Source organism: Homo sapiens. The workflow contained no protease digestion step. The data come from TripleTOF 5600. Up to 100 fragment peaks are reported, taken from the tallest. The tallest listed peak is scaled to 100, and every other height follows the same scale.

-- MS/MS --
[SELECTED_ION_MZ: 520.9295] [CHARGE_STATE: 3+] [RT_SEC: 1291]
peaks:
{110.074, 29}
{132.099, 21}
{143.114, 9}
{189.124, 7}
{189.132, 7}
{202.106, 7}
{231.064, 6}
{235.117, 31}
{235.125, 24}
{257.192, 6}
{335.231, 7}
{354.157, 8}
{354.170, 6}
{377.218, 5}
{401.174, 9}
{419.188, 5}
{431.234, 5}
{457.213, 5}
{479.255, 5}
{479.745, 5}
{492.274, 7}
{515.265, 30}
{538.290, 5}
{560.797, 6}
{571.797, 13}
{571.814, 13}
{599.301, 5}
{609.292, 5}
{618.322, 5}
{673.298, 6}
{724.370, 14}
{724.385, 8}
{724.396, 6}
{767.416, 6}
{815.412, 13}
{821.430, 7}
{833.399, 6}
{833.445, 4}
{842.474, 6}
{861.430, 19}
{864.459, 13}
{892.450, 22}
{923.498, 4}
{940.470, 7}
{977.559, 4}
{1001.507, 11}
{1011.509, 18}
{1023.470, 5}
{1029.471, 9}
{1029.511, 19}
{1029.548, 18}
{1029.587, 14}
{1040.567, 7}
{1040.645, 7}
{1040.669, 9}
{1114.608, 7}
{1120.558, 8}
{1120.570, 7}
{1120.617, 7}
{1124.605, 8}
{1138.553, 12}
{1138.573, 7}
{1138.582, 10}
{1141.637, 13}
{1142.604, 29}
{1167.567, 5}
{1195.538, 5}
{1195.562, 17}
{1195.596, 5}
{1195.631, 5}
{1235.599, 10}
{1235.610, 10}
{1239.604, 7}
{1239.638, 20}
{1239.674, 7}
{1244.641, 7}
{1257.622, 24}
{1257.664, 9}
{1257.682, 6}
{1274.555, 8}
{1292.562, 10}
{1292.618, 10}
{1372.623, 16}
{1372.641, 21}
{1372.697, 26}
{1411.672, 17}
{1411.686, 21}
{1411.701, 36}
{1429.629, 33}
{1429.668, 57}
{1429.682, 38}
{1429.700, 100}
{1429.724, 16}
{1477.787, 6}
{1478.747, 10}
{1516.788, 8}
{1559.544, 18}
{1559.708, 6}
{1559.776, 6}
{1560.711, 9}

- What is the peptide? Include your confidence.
  HPHRFWPAIDDGL (99%)

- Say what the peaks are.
  immonium H at 110.074, y2 at 189.124, b2 at 235.117, b3-18 at 354.170, y4-18 at 401.174, b7(2+) at 479.745, b8(2+) at 515.265, int PHRF at 538.290, b9(2+) at 571.797, int PHRFW at 724.370, b6 at 861.430, b7-18 at 940.470, b8-18 at 1011.509, b8 at 1029.511, a9 at 1114.608, b9-18 at 1124.605, b9 at 1142.604, b10-18 at 1239.604, b10 at 1257.622, b11 at 1372.641, b12-18 at 1411.672, b12 at 1429.682

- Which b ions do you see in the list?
  b2, b6, b7, b8, b9, b10, b11 and b12.

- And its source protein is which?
  5'-3' exonuclease PLD3 (PLD3, Q8IV08), residues 337 to 349.

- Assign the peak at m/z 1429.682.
  The m/z 1429.682 peak is b12, meaning the first 12 residues (HPHRFWPAIDDG), charge 1+.

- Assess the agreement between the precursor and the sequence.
  The error is +2.1 ppm, given a calculated m/z of 520.9284.